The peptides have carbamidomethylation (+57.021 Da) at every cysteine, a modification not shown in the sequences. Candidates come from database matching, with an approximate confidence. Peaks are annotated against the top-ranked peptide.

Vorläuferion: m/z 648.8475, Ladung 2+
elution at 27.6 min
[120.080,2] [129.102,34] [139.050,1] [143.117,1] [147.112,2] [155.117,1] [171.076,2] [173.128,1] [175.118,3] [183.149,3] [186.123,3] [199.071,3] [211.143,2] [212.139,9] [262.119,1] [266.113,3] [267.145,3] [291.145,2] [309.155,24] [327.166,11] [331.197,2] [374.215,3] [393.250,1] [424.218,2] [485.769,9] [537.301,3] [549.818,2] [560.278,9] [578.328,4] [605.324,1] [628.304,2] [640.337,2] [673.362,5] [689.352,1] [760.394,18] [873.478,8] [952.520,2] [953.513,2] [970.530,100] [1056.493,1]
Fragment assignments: y1+ (175.118), y3+ (374.215), y5+ (560.278), y6+ (673.362), y7+ (760.394), y8+ (873.478), y9+ (970.530), y9++ (485.769), y10++ (549.818), y11++ (578.328), b2+ (199.071), b3+ (327.166), b4+ (424.218), b5+ (537.301), y9-H2O+ (952.520), b3-H2O+ (309.155), a2+ (171.076), parent-NH3++ (640.337), internal PI-CO (183.149), internal GK (186.123), internal PI (211.143)
Putative peptide: [+26.0157]-DGKPISLGEAQR
Certainty: 0.85
Modified residues: an acetaldehyde adduct on the N-terminus; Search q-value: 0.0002; Order taken from the database: G8-E9, A10-Q11

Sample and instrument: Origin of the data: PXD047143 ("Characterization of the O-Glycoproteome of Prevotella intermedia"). The biological material was derived from Prevotella intermedia ATCC 25611 = DSM 20706. Sample details: strain: ATCC 25611. Protein digestion was performed with trypsin. Recorded on Orbitrap Fusion Lumos.